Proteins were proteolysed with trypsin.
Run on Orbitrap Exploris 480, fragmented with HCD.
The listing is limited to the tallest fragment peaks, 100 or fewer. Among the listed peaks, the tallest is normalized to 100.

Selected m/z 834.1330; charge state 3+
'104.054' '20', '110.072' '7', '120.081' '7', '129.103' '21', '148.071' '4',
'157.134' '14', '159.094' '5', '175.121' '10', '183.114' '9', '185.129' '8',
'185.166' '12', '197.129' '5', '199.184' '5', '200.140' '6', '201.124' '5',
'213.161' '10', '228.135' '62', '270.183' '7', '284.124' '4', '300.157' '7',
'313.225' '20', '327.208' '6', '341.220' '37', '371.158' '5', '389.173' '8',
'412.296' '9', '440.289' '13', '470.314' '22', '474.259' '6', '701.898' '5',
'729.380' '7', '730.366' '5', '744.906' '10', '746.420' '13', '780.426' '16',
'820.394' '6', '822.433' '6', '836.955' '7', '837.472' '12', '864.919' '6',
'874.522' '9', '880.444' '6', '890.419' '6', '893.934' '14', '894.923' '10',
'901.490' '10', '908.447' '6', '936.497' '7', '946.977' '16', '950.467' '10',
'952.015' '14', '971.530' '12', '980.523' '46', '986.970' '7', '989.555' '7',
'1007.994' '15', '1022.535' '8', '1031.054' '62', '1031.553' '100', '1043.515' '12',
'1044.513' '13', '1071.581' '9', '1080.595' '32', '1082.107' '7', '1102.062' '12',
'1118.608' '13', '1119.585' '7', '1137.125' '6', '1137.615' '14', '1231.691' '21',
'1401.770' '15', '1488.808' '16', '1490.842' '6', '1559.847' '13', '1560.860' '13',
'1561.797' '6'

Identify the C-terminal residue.
R, arginine.

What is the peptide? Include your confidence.
AGVLVTGTEIASGIIEDKFEPVVR (0.99)

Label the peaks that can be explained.
120.08 immonium F, 157.13 internal-IA-28, 175.12 y1, 183.11 internal-VT-18, 185.13 internal-IA, 185.17 internal-VL-28, 197.13 internal-PV, 200.14 a3, 201.12 internal-VT, 213.16 internal-VL, 228.14 b3, 270.18 internal-GVL, 313.23 a4, 341.22 b4, 412.30 a5, 440.29 b5, 470.31 y4, 744.91 y13^2, 746.42 y6, 780.43 y14^2, 836.96 y15^2, 874.52 y7, 901.49 y16^2, 952.02 y17^2, 971.53 y8-18, 980.52 y18^2, 989.56 y8, 1022.54 y19-17^2, 1031.05 y19^2, 1031.55 y19^2 isotope, 1071.58 y20-18^2, 1080.60 y20^2, 1137.13 y21^2, 1231.69 y10, 1401.77 y12, 1488.81 y13, 1559.85 y14, 1560.86 y14 isotope